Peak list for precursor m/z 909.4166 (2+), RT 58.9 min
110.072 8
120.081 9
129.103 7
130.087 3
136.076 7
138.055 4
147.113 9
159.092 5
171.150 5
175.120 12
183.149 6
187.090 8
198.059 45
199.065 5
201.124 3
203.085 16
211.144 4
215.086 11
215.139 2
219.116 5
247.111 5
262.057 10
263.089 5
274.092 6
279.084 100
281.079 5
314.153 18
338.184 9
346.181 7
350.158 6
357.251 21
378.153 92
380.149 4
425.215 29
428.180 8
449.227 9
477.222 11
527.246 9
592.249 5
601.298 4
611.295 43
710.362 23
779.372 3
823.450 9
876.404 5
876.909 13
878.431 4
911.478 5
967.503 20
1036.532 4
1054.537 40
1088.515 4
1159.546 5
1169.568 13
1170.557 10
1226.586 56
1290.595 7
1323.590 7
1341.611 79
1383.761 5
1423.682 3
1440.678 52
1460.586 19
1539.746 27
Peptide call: MM[+15.9949]VVDGDSGSIVWSYR
Match confidence: 0.70
Next best: M[+15.9949]MVVDGDSGSIVWSYR 0.25
From protein: Protein FAM234B (FAM234B, A2RU67); Protein positions: 457-472; Taxon: Homo sapiens
Interpreted peaks under the best match:
b2	279.084
b3	378.153
y12	1341.611
y11	1226.586
y13	1440.678
y4	611.295
y9	1054.537
y3	425.215
y14	1539.746
y5	710.362
y8	967.503
b3-CH4SO	314.153
y10	1169.568
y1	175.120
b2-CH4SO	215.086
b4	477.222
y6	823.450
y2	338.184
a4	449.227
Imm-Y	136.076
y12-H2O	1323.590
internal-M[+15.9949]VV	346.181
a3	350.158
internal-M[+15.9949]V	247.111
b5	592.249
Imm-W	159.092
internal-M[+15.9949]V-CO	219.116
y9-H2O	1036.532
internal-SI	201.124

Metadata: Sample organism: Homo sapiens. The peptides result from digestion with trypsin. Peptides were fragmented with HCD.